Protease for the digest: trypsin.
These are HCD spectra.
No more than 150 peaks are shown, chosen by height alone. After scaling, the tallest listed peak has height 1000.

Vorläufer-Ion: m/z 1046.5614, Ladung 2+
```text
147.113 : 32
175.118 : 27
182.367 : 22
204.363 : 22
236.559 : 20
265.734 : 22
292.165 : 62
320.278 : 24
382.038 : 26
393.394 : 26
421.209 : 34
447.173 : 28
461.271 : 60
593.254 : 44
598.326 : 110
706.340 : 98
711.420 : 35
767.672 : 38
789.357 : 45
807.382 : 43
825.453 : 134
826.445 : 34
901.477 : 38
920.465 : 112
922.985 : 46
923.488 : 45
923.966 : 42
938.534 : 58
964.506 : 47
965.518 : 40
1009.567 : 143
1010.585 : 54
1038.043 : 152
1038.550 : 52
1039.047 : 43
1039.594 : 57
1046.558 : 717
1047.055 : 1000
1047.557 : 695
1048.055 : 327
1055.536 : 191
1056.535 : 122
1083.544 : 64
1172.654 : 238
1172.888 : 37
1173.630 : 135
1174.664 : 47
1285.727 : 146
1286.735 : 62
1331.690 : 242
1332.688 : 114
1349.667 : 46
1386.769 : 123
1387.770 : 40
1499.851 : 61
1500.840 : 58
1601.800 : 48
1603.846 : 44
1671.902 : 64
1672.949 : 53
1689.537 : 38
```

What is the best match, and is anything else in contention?
  YKEGDLTLYAINLHNVTK (confidence 99%)

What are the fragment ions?
147.113 y1 +K; 461.271 y4 +NVT; 598.326 y5 +H; 711.420 y6 +L; 825.453 y7 +N; 938.534 y8 +I; 1009.567 y9 +A; 1172.654 y10 +Y; 1285.727 y11 +L; 1386.769 y12 +T; 1499.851 y13 +L; 1671.902 y15 +GD; 292.165 b2 +YK; 421.209 b3 +E; 593.254 b5 +GD; 706.340 b6 +L; 807.382 b7 +T; 920.465 b8 +L; 1083.544 b9 +Y; 922.985 b16^2+; 964.506 b17-18^2+; 1055.536 a9; 1038.043 prec-17^2+; 1046.558 prec^2+; 923.488 b16^2+ iso1; 1038.550 prec-17^2+ iso1; 1039.047 prec-17^2+ iso2; 1047.055 prec^2+ iso1; 1047.557 prec^2+ iso2; 1048.055 prec^2+ iso3; 1056.535 a9 iso1; 1286.735 y11 iso1; 1387.770 y12 iso1

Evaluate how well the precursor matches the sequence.
The expected m/z is 1046.5573, making the error +3.9 ppm.

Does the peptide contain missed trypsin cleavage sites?
Cleavage did not occur after K2; the total is 1.

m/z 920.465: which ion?
The m/z 920.465 peak is b8, meaning the first 8 residues (YKEGDLTL), charge 1+.